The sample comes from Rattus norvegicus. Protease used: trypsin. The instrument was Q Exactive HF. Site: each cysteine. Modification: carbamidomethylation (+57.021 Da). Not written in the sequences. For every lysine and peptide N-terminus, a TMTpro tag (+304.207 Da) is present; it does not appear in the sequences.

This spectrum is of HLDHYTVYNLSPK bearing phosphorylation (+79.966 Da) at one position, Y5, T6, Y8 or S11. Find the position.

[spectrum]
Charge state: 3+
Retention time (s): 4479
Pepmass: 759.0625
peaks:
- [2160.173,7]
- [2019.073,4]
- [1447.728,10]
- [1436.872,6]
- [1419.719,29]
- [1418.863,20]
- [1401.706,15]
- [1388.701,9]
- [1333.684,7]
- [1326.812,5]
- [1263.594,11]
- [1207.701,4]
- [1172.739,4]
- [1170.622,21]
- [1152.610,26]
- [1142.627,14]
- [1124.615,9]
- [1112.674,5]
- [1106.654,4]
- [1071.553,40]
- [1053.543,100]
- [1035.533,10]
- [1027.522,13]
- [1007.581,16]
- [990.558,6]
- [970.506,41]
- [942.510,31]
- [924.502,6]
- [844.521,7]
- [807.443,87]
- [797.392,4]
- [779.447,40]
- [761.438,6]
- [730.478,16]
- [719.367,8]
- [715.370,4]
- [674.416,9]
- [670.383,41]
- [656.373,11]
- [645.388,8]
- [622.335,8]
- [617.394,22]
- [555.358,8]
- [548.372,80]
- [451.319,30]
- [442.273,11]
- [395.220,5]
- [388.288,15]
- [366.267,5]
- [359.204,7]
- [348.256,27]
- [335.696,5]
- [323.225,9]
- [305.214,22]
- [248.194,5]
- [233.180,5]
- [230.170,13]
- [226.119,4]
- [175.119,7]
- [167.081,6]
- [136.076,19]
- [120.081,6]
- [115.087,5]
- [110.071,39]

The signal assigned to y3 at 715.370, b8 at 1333.684 and b9 at 1447.728 is compatible with S11 and not with Y8. When tested against b6 at 1071.553, b7 at 1170.622 and b9 at 1447.728, the placement at S11 holds and the placement at T6 does not. The evidence from b5 at 970.506, b6 at 1071.553 and b7 at 1170.622 fits S11 and not Y5. The peptide is HLDHYTVYNLS(ph)PK, with the modification on S11.

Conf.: very high
Identified fragments: imm H = 110.071 | imm Y = 136.076 | cleaved tag = 305.214 | b3++ = 335.696 | b4-H2O++ = 395.220 | b1 = 442.273 | y1 = 451.319 | y2 = 548.372 | b2 = 555.358 | y3-H3PO4 = 617.394 | b3 = 670.383 | y3 = 715.370 | y4-H3PO4 = 730.478 | a4 = 779.447 | b4 = 807.443 | y5-H3PO4 = 844.521 | a5 = 942.510 | b5 = 970.506 | y6-H3PO4 = 1007.581 | b6-H2O = 1053.543 | b6 = 1071.553 | y7-H3PO4 = 1106.654 | a7 = 1142.627 | b7-H2O = 1152.610 | b7 = 1170.622 | y8-H3PO4 = 1207.701 | b8 = 1333.684 | b9 = 1447.728